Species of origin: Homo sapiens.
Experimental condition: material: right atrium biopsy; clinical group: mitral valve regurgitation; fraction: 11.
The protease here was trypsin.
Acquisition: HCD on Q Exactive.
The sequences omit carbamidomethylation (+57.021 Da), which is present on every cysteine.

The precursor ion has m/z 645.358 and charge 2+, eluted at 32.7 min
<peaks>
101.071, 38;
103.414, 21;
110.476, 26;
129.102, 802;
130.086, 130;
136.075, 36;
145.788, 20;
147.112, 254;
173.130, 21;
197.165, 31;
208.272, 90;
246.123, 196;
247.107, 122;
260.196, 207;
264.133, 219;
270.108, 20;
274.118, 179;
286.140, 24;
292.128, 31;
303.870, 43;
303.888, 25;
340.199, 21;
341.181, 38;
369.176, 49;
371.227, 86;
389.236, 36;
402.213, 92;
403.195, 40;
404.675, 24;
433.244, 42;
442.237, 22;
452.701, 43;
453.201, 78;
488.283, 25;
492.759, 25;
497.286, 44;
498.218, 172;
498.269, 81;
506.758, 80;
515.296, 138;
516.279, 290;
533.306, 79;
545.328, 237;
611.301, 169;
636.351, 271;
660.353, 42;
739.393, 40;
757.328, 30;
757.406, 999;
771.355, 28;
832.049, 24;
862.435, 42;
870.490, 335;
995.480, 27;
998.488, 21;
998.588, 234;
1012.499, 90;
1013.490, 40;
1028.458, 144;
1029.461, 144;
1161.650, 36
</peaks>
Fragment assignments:
* 147.112 = y1
* 260.196 = y2
* 389.236 = y3
* 545.328 = y5
* 660.353 = y6
* 757.406 = y7
* 870.490 = y8
* 998.588 = y9
* 1161.650 = y10
* 292.128 = b2
* 533.306 = b4
* 129.102 = y1-H2O
* 130.086 = y1-NH3
* 371.227 = y3-H2O
* 739.393 = y7-H2O
* 274.118 = b2-H2O
* 402.213 = b3-H2O
* 403.195 = b3-NH3
* 515.296 = b4-H2O
* 516.279 = b4-NH3
* 442.237 = b8-H2O²⁺
* 1012.499 = b9-H2O
* 1013.490 = b9-NH3
* 506.758 = b9-H2O²⁺
* 101.071 = a1
* 264.133 = a2
* 636.351 = precursor-H2O²⁺
* 270.108 = PDG internal
* 286.140 = GVE internal
* 369.176 = PDGV internal
* 498.218 = PDGVE internal
* 611.301 = PDGVEI internal
* 136.075 = Y immonium
Best match: QYKLPDGVEIK, probability 0.99
Modifications: none | Molecular formula: C59H96N14O18 | Theoretical neutral mass: 1288.7027 Da | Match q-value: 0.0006 | Taxon: Homo sapiens | Measured neutral mass: 1288.701 Da | Residues whose order the peaks leave open: G7-V8